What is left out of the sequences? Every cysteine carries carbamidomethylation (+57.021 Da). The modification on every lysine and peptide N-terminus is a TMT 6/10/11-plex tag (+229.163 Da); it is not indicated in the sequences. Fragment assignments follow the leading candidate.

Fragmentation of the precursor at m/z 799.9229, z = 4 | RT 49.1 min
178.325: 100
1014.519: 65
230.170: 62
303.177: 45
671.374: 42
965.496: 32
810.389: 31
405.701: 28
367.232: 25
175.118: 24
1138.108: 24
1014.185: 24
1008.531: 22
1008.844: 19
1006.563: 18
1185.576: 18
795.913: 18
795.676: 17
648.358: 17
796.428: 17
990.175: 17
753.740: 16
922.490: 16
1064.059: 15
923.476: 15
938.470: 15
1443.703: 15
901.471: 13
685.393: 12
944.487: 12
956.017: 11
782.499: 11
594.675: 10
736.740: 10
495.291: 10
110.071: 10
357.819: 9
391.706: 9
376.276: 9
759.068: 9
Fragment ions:
| m/z | ion |
|---|---|
| 175.118 | y1 +R |
| 303.177 | y2 +Q |
| 938.470 | y7 |
| 648.358 | y8 2+ +K |
| 594.675 | y10 3+ +KE |
| 956.017 | y11 2+ +E |
| 1006.563 | y12 2+ +T |
| 671.374 | y12 3+ |
| 1064.059 | y13 2+ +D |
| 796.428 | y15 3+ +IF |
| 901.471 | y18 3+ +EGE |
| 367.232 | b1 +H |
| 495.291 | b2 +Q |
| 810.389 | b5 +EGE |
| 405.701 | b5 2+ |
| 923.476 | b6 +I |
| 1185.576 | b8 +FD |
| 753.740 | b13 3+ |
| 922.490 | b17 3+ |
| 965.496 | b18 3+ +E |
| 795.676 | prec-NH3 4+ |
| 110.071 | immonium H |
| 230.170 | cleaved tag |
What it could be: {"HQEGEIFDTEKEKYEITEQR": 0.99}
Formula: C132[13C]12H225N32[15N]3O46; Monoisotopic mass: 3195.6657 Da; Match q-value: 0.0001; Protein match: Large ribosomal subunit protein eL6 (RPL6, Q02878); Residues: 227-246; Protein's organism: Homo sapiens

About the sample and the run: The analysed material came from Homo sapiens. Recorded for this sample: material: cultured cells. Cleaved with trypsin. MS/MS on Orbitrap Fusion Lumos, fragmentation by HCD.